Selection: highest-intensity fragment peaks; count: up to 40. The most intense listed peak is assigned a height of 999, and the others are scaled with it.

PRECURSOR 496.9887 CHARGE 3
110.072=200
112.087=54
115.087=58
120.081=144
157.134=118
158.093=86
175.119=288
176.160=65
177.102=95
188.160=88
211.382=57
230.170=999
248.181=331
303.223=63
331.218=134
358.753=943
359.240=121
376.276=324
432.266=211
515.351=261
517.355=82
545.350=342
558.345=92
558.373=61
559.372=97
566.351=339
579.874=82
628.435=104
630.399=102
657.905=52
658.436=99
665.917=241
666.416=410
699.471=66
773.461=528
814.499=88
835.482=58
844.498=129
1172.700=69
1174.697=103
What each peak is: 376.28: y1; 358.75: y4++; 579.87: y8++; 331.22: b1; 432.27: b2; 545.35: b3; 658.44: b4; 773.46: b5; 844.50: b6; 515.35: y2-NH3; 628.44: y3-NH3; 699.47: y4-NH3; 814.50: y5-NH3; 303.22: a1; 517.36: a3; 112.09: imm. R-NH3; 230.17: intact tag
Best match: [TMT6plex]-TTLLDAIRK[TMT6plex]
Estimated probability: 0.99
Formula: C61[13C]8H123N15[15N]2O18
Calculated monoisotopic mass: 1487.9441 Da
Share of listed intensity explained: 58%
Bond coverage: 7 of 8
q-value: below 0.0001
Observed mass: 1487.944 Da
Residues whose order the peaks leave open: I7-R8

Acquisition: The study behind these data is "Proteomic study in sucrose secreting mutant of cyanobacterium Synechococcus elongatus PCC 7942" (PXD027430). organism=Synechococcus elongatus PCC 7942 = FACHB-805. Sample conditions: strain: PCC 7942. The peptides result from digestion with trypsin. Instrument | Q Exactive HF.